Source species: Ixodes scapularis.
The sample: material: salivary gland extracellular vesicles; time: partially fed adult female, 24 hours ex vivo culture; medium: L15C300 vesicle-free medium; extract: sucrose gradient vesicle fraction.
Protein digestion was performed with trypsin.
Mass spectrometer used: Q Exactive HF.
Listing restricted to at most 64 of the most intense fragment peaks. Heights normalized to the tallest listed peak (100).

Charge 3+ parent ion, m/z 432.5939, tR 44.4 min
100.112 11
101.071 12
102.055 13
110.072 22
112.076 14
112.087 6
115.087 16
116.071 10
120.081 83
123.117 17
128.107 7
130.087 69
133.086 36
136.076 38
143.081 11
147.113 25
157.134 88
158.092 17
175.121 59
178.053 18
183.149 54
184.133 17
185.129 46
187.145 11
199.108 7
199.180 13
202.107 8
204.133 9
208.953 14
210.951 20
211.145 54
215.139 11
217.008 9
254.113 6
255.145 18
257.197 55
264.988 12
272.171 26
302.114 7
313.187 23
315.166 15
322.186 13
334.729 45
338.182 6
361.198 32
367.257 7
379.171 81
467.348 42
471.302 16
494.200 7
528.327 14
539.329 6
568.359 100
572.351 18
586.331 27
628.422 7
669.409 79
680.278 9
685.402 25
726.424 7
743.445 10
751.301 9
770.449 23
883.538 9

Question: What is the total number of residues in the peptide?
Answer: Its length is 12 residues.

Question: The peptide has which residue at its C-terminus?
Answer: The residue is arginine (R).

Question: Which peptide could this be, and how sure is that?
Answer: TTPLITPTAKPR (prob. 0.99)

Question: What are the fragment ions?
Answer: 112.087: Imm-R-NH3, 158.092: y1-NH3, 175.121: y1, 255.145: y2-NH3, 272.171: y2, 471.302: y4, 572.351: y5, 669.409: y6, 770.449: y7, 883.538: y8

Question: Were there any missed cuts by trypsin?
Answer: None were missed.

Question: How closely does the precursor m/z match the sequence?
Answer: Calculated m/z: 432.5942; error: -0.8 ppm.

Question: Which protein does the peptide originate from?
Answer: Putative pdz domain-containing protein (A0A4D5RRB9), residues 178 to 189 (other genes whose proteins hold it: 1).

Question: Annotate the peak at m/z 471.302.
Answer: Identity of m/z 471.302: y4 - the last 4 residues (AKPR), charge 1+.